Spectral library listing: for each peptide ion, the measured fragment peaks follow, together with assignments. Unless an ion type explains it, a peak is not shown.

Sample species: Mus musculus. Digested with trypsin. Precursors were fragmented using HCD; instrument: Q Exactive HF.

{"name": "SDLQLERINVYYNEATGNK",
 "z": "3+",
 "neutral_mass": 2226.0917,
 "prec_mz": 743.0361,
 "mz_array": [101.0715, 102.0556, 129.1025, 130.0867, 136.0756, 147.1125, 175.0712, 203.0662, 261.1566, 298.1415, 316.1512, 318.1780, 419.2259, 444.2073, 490.2614, 535.2802, 584.8207, 619.3058, 733.3466, 737.3748, 835.9113, 883.9381, 892.4462, 896.4080, 947.9641, 956.4976, 1013.0288, 1059.4791, 1069.5608, 1070.5414, 1141.5148, 1158.5344],
 "intensity_array": [21, 16, 47, 21, 100, 45, 12, 29, 8, 9, 18, 15, 26, 12, 23, 11, 12, 16, 38, 13, 23, 10, 44, 41, 22, 28, 10, 28, 16, 11, 11, 8],
 "ion": ["Imm-Q", "Imm-E", "y1-H2O+", "y1-NH3+", "Imm-Y", "y1+", "a2+", "b2+", "y2+", "b3-H2O+", "b3+", "y3+", "y4+", "b4+", "y5+", "b9++", "b10++", "y6+", "y7+", "prec-NH3+++", "y14++", "y15-NH3++", "y15++", "y8+", "y16-NH3++", "y16++", "y17++", "y9+", "b9+", "y18++", "y10-NH3+", "y10+"]}
Reliability: 99%

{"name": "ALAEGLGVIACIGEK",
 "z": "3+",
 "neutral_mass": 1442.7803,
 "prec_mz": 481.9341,
 "mz_array": [102.0553, 129.1025, 130.0862, 147.1131, 157.1331, 173.0931, 185.1290, 187.0714, 201.0878, 258.1084, 333.1774, 446.2618, 549.2710, 594.3264, 612.3314, 620.3045, 733.3884, 889.4810],
 "intensity_array": [11, 30, 16, 32, 61, 9, 33, 19, 14, 23, 40, 21, 50, 17, 22, 100, 54, 19],
 "ion": ["Imm-E", "y1-H2O+", "y1-NH3+", "y1+", "a2+", "int. AE-CO", "b2+", "int. EG", "int. AE", "int. AEG", "y3+", "y4+", "y5+", "b7-H2O+", "b7+", "y6+", "y7+", "y9+"]}
Reliability: 99%

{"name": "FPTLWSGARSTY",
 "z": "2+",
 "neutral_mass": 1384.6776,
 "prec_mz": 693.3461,
 "mz_array": [120.0809, 136.0759, 159.0921, 217.1339, 245.1291, 294.1812, 312.1891, 328.1648, 346.1757, 520.7520, 619.8140, 654.3219, 741.3499, 927.4312, 1040.5072, 1141.5615, 1238.6123],
 "intensity_array": [89, 46, 19, 33, 23, 17, 13, 17, 22, 10, 14, 18, 71, 100, 41, 64, 11],
 "ion": ["Imm-F", "Imm-Y", "Imm-W", "a2+", "b2+", "int. PTL-H2O", "int. PTL", "b3-H2O+", "b3+", "y9++", "y11++", "y6+", "y7+", "y8+", "y9+", "y10+", "y11+"]}
Reliability: 99%

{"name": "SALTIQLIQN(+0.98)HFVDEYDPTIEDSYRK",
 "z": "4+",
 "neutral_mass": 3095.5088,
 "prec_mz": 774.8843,
 "mz_array": [101.0714, 102.0553, 110.0717, 120.0810, 129.1022, 130.0861, 131.0815, 136.0757, 147.1131, 159.0766, 171.1127, 181.0971, 187.1441, 197.1283, 199.1077, 214.1543, 215.1392, 242.1499, 272.1601, 343.1991, 355.1943, 355.2364, 373.2079, 455.7347, 456.2810, 468.2838, 553.3113, 554.7852, 668.3340, 770.3809, 797.3785, 828.3905, 865.4053, 910.4592, 1007.4659, 1011.5096, 1064.9652, 1108.5638, 1120.4917, 1185.5502, 1223.5880],
 "intensity_array": [18, 12, 13, 33, 28, 8, 34, 46, 16, 42, 10, 8, 53, 23, 11, 13, 39, 40, 34, 18, 51, 14, 31, 12, 11, 21, 26, 100, 21, 8, 55, 8, 24, 29, 16, 18, 14, 78, 11, 11, 12],
 "ion": ["Imm-Q", "Imm-E", "Imm-H", "Imm-F", "y1-H2O+", "y1-NH3+", "a2+", "Imm-Y", "y1+", "b2+", "int. PT-CO", "int. PT-H2O", "int. LT-CO", "int. LT-H2O", "int. PT", "int. IQ-CO", "int. LT", "int. IQ", "b3+", "int. TIQ", "b4-H2O+", "int. IQL", "b4+", "y7++", "int. LTIQ", "b5-H2O+", "y4+", "y9++", "y5+", "prec-H2O++++", "y6+", "y20+++", "y14++", "y7+", "y16++", "y8+", "y17++", "y9+", "y18-NH3++", "y19++", "y10+"]}
Reliability: 90%

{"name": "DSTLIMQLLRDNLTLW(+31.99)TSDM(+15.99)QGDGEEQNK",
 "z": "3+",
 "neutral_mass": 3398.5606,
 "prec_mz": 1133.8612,
 "mz_array": [101.0711, 129.1021, 130.0865, 147.1129, 187.1437, 197.1279, 215.1383, 244.1286, 261.1559, 286.1034, 304.1135, 332.1596, 372.1877, 389.2113, 399.1887, 417.1982, 433.2048, 500.2422, 502.2852, 512.2719, 518.2565, 530.2846, 586.3259, 647.2971, 661.3154, 700.8611, 704.3191, 757.4006, 789.3889, 798.9176, 799.4090, 819.3577, 876.3665, 902.4495, 987.3990, 1004.4342, 1015.5432, 1087.4606, 1151.4607, 1171.6503, 1266.4871, 1289.5212, 1306.0990, 1353.5071, 1370.1189, 1400.7189, 1427.1339, 1435.6311, 1454.5758, 1513.8048, 1614.8633, 1655.5841, 1727.9091],
 "intensity_array": [12, 39, 22, 36, 16, 10, 23, 11, 65, 97, 56, 10, 25, 42, 76, 100, 17, 20, 11, 10, 53, 54, 11, 15, 14, 10, 90, 25, 9, 14, 20, 35, 90, 20, 25, 20, 11, 10, 24, 31, 20, 10, 10, 27, 11, 27, 11, 19, 31, 47, 21, 13, 20],
 "ion": ["Imm-Q", "y1-H2O+", "y1-NH3+", "y1+", "int. TL-CO", "int. TL-H2O", "int. TL", "y2-NH3+", "y2+", "b3-H2O+", "b3+", "int. LW(+31.99)", "y3-NH3+", "y3+", "b4-H2O+", "b4+", "int. TLW(+31.99)", "y4-H2O+", "a5+", "b5-H2O+", "y4+", "b5+", "b10++", "y5+", "b6+", "b12++", "y6+", "b13++", "b7+", "b14-H2O++", "b14-NH3++", "y7+", "y8+", "b8+", "y9-NH3+", "y9+", "b9+", "y10-CH4SO+", "y10+", "b10+", "y11+", "y12-CH4SO+", "y22++", "y12+", "y23++", "b12+", "y24-NH3++", "y24++", "y13+", "b13+", "b14+", "y14-NH3+", "b15+"]}
Reliability: 90%

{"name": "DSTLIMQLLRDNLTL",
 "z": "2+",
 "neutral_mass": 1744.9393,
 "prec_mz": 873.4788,
 "mz_array": [132.1022, 175.0715, 199.1806, 215.1393, 227.1752, 230.0770, 233.1499, 260.1069, 286.1032, 304.1135, 328.2232, 343.1583, 373.1879, 386.1765, 389.2019, 399.1871, 417.1987, 499.2639, 502.2899, 512.2723, 530.2847, 600.3209, 633.3290, 643.8349, 661.3201, 713.3948, 714.3819, 731.4051, 757.4052, 789.3857, 799.4111, 844.4875, 902.4646, 940.5292, 957.5687, 1068.5912, 1085.6222, 1171.6498, 1198.6709, 1199.6558, 1216.6698, 1286.6660, 1329.7606, 1400.7301, 1513.8115],
 "intensity_array": [8, 6, 10, 36, 5, 10, 43, 5, 80, 38, 12, 5, 5, 7, 23, 89, 56, 6, 17, 15, 39, 5, 5, 6, 10, 8, 10, 40, 18, 12, 5, 36, 18, 7, 32, 13, 47, 16, 14, 18, 100, 11, 49, 24, 21],
 "ion": ["y1+", "a2+", "int. LI-CO", "y2-H2O+", "int. LI", "int. DN", "y2+", "int. MQ", "b3-H2O+", "b3+", "y3-H2O+", "int. DNL", "int. IMQ", "int. RDN", "a4+", "b4-H2O+", "b4+", "int. LRDN", "a5+", "b5-H2O+", "b5+", "y10-NH3++", "a6+", "b11++", "b6+", "y6-H2O+", "y6-NH3+", "y6+", "b13++", "b7+", "b14-NH3++", "y7+", "b8+", "y8-NH3+", "y8+", "y9-NH3+", "y9+", "b10+", "y10-H2O+", "y10-NH3+", "y10+", "b11+", "y11+", "b12+", "b13+"]}
Reliability: 99%